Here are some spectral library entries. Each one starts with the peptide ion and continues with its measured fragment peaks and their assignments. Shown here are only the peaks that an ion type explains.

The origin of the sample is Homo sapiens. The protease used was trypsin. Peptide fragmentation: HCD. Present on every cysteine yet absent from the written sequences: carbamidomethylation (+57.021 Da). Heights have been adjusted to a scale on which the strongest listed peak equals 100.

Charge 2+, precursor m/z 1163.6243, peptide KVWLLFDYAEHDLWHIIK
110.072 44 imm H
129.102 43 y1-H2O
147.113 16 y1
159.092 17 imm W
223.155 19 internal HI-CO
251.150 31 internal HI
260.197 20 y2
272.176 36 internal WL-CO
286.155 28 internal VW
300.171 61 internal WL
373.281 38 y3
399.239 29 internal VWL
413.254 44 internal WLL
414.251 48 b3
437.229 28 internal LWH
499.339 43 a4
510.341 82 y4
527.334 70 b4
612.424 50 a5
640.418 91 b5
696.419 37 y5
759.492 16 a6
787.487 40 b6
809.504 43 y6
815.916 18 b13++
902.513 61 b7
908.958 15 b14++
909.457 20 b14++ isotope
924.531 28 y7
977.487 100 b15++
1034.031 73 b16++
1050.044 41 y16++
1061.589 49 y8
1065.576 18 b8
1090.571 37 b17++
1136.611 17 b9
1154.622 17 precursor-H2O++
1190.632 29 y9
1261.670 47 y10
1265.658 18 b10
1424.733 64 y11
1517.740 23 b12
1539.758 56 y12
1540.750 69 y12 isotope
1630.827 21 b13
1686.830 86 y13
1799.908 45 y14
1800.915 58 y14 isotope
1816.912 32 b14
1817.909 42 b14 isotope
Assignment confidence: near certain

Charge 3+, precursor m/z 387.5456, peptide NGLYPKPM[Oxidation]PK
129.103 72 y1-H2O
130.088 7 y1-NH3
136.077 73 imm Y
144.078 3 a2
147.114 14 y1
155.047 3 b2-NH3
172.073 4 b2
226.157 52 y2-H2O
233.131 7 internal YP-CO
244.168 100 y2
245.098 18 internal PM[Oxidation]
261.126 7 internal YP
285.158 4 b3
300.168 4 y5-NH3++
308.681 5 y5++
325.208 6 y6-CH4SO++
357.207 36 y6++
389.222 5 internal YPK
391.203 3 y3
406.741 11 y7-CH4SO++
424.259 24 y4-CH4SO
438.740 35 y7++
470.248 6 y4-H2O
488.258 91 y4
523.793 4 y9++
552.357 6 y5-CH4SO
616.354 13 y5
649.410 14 y6-CH4SO
713.406 22 y6
Assignment confidence: near certain

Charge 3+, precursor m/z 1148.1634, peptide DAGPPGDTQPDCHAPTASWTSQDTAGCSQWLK
252.134 15 internal GPP
270.109 9 internal PGD
341.145 29 b4
367.160 44 internal PPGD
446.276 12 y3
581.213 31 internal PDCHA
610.250 13 b7
661.368 32 y5
693.283 9 b8-H2O
711.299 12 b8
822.330 12 b9-NH3
839.350 14 b9
878.420 64 y7
949.457 39 y8
1012.472 14 y18++
1050.504 46 y9
1075.466 16 b21++
1165.527 48 y10
1293.583 31 y11
1294.052 14 y23-NH3++
1302.559 48 y23++
1380.632 100 y12
1417.111 29 y25++
1419.544 14 b14
1481.654 55 y13
1503.138 13 y27++
1551.664 45 y28++
1754.780 33 y15
2023.885 31 y18
Assignment confidence: near certain